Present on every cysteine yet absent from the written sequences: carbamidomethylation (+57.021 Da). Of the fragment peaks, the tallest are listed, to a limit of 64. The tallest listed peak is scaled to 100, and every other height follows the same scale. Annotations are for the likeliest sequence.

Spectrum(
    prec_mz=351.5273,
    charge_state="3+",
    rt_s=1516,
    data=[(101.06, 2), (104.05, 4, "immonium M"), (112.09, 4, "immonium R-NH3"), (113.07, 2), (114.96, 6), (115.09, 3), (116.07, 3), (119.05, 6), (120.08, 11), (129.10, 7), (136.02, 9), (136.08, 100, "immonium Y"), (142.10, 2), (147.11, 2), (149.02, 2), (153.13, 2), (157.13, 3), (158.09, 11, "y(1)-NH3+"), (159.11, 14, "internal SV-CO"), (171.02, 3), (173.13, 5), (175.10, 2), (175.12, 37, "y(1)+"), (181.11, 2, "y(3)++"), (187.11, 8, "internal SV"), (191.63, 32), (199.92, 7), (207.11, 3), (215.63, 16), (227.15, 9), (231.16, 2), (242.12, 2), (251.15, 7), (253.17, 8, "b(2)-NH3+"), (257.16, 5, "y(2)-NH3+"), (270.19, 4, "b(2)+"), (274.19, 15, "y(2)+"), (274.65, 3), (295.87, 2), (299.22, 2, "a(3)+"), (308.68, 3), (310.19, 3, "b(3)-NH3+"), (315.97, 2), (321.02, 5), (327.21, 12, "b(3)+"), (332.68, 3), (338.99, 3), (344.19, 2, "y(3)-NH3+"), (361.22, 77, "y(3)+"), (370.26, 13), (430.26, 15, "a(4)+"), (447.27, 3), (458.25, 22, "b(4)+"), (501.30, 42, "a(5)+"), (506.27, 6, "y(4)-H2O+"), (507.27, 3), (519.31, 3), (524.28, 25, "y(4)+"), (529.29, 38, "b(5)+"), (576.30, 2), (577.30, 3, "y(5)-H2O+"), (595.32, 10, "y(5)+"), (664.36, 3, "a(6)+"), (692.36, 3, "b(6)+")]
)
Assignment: IRGMAYSVR
Match confidence: secure
Chemical formula: C45H77N15O12S
Bond coverage: 7 of 8
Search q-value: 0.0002
Protein match: RNA 3'-terminal phosphate cyclase-like protein (RCL1, Q9Y2P8)
Measured neutral mass: 1051.560 Da
Order not shown by the fragments: I1-R2

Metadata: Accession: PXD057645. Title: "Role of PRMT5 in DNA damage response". The sample is from Homo sapiens. Digestion of the proteins employed trypsin. These are HCD spectra acquired on Orbitrap Exploris 240.